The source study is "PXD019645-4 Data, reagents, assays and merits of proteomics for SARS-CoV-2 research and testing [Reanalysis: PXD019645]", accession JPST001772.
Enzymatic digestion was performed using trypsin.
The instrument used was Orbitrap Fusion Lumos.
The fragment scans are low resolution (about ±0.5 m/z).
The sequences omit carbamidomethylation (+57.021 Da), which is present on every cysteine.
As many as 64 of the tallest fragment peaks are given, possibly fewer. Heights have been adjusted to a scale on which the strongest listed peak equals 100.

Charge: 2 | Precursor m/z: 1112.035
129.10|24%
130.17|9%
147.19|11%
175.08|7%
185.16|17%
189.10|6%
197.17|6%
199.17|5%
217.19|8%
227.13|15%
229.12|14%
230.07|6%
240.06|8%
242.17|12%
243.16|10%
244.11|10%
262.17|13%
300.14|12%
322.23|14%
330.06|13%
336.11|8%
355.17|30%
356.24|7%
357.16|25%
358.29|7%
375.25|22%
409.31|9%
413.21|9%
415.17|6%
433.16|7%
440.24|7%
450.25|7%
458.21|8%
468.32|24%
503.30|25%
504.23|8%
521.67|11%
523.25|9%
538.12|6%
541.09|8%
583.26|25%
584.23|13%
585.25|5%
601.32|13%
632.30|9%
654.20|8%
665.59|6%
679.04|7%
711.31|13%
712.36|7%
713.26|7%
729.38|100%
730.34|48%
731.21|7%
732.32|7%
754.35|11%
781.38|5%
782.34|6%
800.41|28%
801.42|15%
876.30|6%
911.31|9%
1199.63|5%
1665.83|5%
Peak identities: y6 729.38, y6 isotope 730.34, y7 800.41, y4 503.30, b4 357.16, b2 129.10, y3 375.25, y7 isotope 801.42, y2 262.17, b3 242.17, y1 147.19, y2-H2O 244.11, y5 632.30, y4 isotope 504.23, b5 458.21, b5-H2O 440.24, b9-H2O 876.30, y12^2+ 665.59
Matches:
  GALDTTDGYMGVNQAPEKLDK: very high
Molecular formula: C94H151N25O35S; Intensity explained: 45%; Cleavages seen: 12 of 20; Residues the ladder does not order: G1-A2, T6-Y9, M10-Q14